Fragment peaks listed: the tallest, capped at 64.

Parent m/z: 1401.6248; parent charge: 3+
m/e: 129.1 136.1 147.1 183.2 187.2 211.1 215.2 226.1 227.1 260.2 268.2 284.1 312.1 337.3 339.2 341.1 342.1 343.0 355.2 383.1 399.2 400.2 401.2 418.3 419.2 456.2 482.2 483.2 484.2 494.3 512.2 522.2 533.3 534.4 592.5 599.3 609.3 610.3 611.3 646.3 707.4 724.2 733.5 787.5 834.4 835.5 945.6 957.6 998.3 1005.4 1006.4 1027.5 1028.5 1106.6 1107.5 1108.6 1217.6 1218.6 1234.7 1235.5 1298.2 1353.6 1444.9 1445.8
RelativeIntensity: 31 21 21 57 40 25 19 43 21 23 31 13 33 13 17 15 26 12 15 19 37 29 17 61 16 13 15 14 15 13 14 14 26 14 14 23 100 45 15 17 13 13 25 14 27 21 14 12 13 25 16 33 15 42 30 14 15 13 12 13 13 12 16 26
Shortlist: no peptide assigned

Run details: Organism(s): Mus musculus. Instrument = Orbitrap Fusion Lumos. MS2 resolution: low (0.5 m/z tolerance).